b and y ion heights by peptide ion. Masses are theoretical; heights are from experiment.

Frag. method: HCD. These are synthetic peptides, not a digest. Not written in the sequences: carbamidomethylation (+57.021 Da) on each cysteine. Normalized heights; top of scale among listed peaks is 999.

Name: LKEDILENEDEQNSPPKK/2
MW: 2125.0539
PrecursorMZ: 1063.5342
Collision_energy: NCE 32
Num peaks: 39
147.113 20 y1
242.186 180 b2
275.208 30 y2
371.229 170 b3
372.261 190 y3
469.313 999 y4
486.256 420 b4
556.345 190 y5
599.340 320 b5
600.293 10 b10^2
643.305 20 y11^2
670.388 80 y6
707.826 20 y12^2
712.424 180 b6
764.368 40 y13^2
798.447 90 y7
820.910 40 y14^2
841.467 140 b7
878.423 50 y15^2
927.489 220 y8
942.945 140 y16^2
955.509 40 b8
990.481 20 b17^2
1006.992 140 y17^2
1042.516 170 y9
1084.552 50 b9
1171.559 170 y10
1199.579 80 b10
1285.602 440 y11
1328.622 30 b11
1414.645 470 y12
1456.680 30 b12
1527.729 470 y13
1570.723 40 b13
1640.813 150 y14
1657.755 120 b14
1754.808 20 b15
1755.840 100 y15
1884.882 60 y16

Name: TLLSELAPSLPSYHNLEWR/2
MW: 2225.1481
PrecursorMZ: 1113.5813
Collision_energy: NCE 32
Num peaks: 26
175.119 30 y1
215.139 210 b2
328.223 90 b3
361.198 120 y2
415.255 50 b4
490.241 30 y3
544.298 110 b5
601.291 80 y9^2
603.325 30 y4
657.382 50 b6
657.833 20 y10^2
717.368 50 y5
728.419 50 b7
749.875 130 y12^2
785.394 40 y13^2
854.427 70 y6
1017.490 20 y7
1104.522 30 y8
1201.575 480 y9
1314.659 40 y10
1401.691 50 y11
1498.744 999 y12
1569.781 220 y13
1682.865 70 y14
1811.907 10 y15
1898.940 20 y16

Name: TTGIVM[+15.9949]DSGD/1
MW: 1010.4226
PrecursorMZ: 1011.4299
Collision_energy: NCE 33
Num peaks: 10
191.066 106 y2
203.103 364 b2
260.124 999 b3
278.098 141 y3
373.208 670 b4
393.125 141 y4
472.277 176 b5
540.161 400 y5
619.312 71 b6
639.229 153 y6

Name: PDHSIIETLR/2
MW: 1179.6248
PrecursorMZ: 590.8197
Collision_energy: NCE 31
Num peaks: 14
175.119 450 y1
213.087 50 b2
350.146 300 b3
389.251 150 y3
437.178 150 b4
484.780 999 y8^2
518.293 200 y4
542.293 250 y9^2
550.262 100 b5
631.377 549 y5
744.461 549 y6
831.493 949 y7
968.552 150 y8
1083.579 100 y9